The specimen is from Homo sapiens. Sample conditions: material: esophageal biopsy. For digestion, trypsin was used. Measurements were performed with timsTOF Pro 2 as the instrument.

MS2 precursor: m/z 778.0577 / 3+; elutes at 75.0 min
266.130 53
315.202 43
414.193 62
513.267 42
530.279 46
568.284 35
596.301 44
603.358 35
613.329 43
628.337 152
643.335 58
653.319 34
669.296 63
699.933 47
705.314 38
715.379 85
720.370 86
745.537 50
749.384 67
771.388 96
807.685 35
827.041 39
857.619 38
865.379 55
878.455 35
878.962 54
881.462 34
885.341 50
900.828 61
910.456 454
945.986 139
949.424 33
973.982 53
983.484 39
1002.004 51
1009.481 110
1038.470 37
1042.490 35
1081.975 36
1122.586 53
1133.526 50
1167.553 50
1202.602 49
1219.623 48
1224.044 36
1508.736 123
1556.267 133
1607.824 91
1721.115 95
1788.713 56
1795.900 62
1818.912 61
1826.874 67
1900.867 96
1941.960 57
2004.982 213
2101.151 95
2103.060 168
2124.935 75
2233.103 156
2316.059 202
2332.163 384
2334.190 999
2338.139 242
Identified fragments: 1508.736: y13; 1607.824: y14; 910.456: y16++; 945.986: y17++; 2004.982: y18; 2233.103: y20; 513.267: b5; 1941.960: b18; 878.455: y16-CH4SO++; 1795.900: b17-H2O; 2332.163: precursor; 878.962: y16-CH4SO++ M+1
Candidates: {"VDINAPDVGVQGPDWHLKM[Oxidation]PK": 0.90}
Formula: C104H162N28O31S
Calculated mass: 2331.1682 Da
Matched intensity: 29%
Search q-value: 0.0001
Species: Homo sapiens
Precursor neutral mass: 2331.151 Da